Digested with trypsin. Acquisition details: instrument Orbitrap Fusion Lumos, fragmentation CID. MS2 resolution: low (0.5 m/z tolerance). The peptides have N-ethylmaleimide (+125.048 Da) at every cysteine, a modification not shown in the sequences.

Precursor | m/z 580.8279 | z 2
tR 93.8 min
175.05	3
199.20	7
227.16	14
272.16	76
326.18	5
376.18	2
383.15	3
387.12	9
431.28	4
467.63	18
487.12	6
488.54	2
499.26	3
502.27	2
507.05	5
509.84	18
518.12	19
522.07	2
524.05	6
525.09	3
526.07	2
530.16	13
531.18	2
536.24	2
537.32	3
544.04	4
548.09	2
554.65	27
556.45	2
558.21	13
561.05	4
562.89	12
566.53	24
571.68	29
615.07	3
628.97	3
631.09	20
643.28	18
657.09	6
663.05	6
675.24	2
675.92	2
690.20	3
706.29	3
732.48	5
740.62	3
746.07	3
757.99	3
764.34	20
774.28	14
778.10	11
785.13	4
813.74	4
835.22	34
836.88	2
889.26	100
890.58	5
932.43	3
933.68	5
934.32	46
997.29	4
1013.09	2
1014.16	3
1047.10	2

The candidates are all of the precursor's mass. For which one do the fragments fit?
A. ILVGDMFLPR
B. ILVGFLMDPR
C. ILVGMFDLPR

Candidate B. b and y ion matches: 14 for A, 18 for B and 12 for C.

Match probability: 0.99
Identified fragments:
175.05: y1
272.16: y2
387.12: y3
518.12: y4
631.09: y5
778.10: y6
835.22: y7
934.32: y8
467.63: y8^2
227.16: b2
326.18: b3
383.15: b4
530.16: b5
643.28: b6
774.28: b7
889.26: b8
571.68: parent-18^2
531.18: b5 iso1